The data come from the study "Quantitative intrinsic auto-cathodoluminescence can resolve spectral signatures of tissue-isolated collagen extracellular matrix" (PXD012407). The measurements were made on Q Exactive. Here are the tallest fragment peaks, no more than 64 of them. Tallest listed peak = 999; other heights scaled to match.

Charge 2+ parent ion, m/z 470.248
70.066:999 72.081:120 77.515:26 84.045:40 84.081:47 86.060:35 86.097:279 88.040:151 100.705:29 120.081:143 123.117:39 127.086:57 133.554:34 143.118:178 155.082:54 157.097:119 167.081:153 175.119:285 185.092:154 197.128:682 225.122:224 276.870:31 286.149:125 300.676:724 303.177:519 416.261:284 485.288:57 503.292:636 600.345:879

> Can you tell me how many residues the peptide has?
8 amino acid residues.

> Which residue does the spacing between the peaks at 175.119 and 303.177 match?
The gap equals 128.058 and corresponds to glutamine (Q), which has a residue mass of 128.059.

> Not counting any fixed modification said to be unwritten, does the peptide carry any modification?
Yes, it is modified: cyclisation to pyroglutamate on the N-terminus.

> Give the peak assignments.
175.12 -> y(1) +R, 303.18 -> y(2) +Q, 416.26 -> y(3) +I, 503.29 -> y(4) +S, 600.35 -> y(5) +P, 300.68 -> y(5)(2+), 225.12 -> b(2) +[Gln->pyro-Glu]-QI, 286.15 -> y(2)-NH3, 485.29 -> y(4)-H2O, 84.05 -> a(1), 197.13 -> a(2), 157.10 -> int(PS-CO), 167.08 -> int(PS-H2O), 185.09 -> int(PS), 70.07 -> immonium P, 86.10 -> immonium L/I, 88.04 -> immonium D

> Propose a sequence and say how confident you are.
- [Gln->pyro-Glu]-QIDPSIQR [99%]